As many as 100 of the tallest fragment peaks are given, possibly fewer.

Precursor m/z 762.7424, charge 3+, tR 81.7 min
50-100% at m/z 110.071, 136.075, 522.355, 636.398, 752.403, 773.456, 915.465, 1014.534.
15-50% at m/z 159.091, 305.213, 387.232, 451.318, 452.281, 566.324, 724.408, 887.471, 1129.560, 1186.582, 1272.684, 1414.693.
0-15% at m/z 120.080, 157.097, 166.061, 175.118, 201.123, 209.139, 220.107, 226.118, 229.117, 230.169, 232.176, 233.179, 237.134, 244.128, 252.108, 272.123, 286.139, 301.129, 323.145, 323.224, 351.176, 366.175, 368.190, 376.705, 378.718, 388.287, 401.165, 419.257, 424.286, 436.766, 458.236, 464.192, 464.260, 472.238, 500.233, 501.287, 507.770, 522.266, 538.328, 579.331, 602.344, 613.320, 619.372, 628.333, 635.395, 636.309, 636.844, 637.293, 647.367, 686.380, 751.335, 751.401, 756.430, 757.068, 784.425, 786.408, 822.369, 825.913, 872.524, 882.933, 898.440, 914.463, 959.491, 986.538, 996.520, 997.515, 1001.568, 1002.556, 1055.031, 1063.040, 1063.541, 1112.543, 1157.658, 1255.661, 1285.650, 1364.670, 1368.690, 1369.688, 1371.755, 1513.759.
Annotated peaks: 451.318 y1 +K[+304.2071], 522.355 y2 +A, 636.398 y3 +N, 773.456 y4 +H, 387.232 y4^2, 872.524 y5 +V, 436.766 y5^2, 1001.568 y6 +E, 501.287 y6^2, 1157.658 y8 +GV, 579.331 y8^2, 1272.684 y9 +D, 636.844 y9^2, 1371.755 y10 +V, 686.380 y10^2, 452.281 b1 +[+304.2071]-F, 566.324 b2 +N, 752.403 b3 +W, 915.465 b4 +Y, 1014.534 b5 +V, 1129.560 b6 +D, 1186.582 b7 +G, 1285.650 b8 +V, 1414.693 b9 +E, 1513.759 b10 +V, 825.913 b11^2 +H, 882.933 b12^2 +N, 619.372 y3-NH3, 756.430 y4-NH3, 378.718 y4-NH3^2, 1255.661 y9-NH3, 628.333 y9-NH3^2, 898.440 b4-NH3, 996.520 b5-H2O, 997.515 b5-NH3, 1112.543 b6-NH3, 424.286 a1, 538.328 a2, 724.408 a3, 887.471 a4, 986.538 a5, 757.068 prec-NH3^3, 157.097 int GV, 201.123 int VE-CO, 209.139 int VH-CO, 229.117 int VE, 237.134 int VH, 252.108 int HN, 272.123 int VDG, 286.139 int GVE, 301.129 int NW, 323.145 int HNA, 351.176 int VHN, 366.175 int EVH, 401.165 int DGVE, 464.192 int NWY, 110.071 immonium H, 120.080 immonium F, 136.075 immonium Y, 159.091 immonium W, 305.213 intact tag
Interpretation: [+304.2071]-FNWYVDGVEVHNAK[+304.2071] (99%)
Formula: C94[13C]14H158N22[15N]4O28
Theoretical neutral mass: 2285.2090 Da
Cleavages seen: 13 of 13
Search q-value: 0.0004
Precursor neutral mass: 2285.205 Da
Residues the ladder does not order: none

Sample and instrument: The sample was taken from Homo sapiens. Enzymatic digestion was performed using trypsin. The fragmentation method was HCD, and the measurements were made on Orbitrap Exploris 480.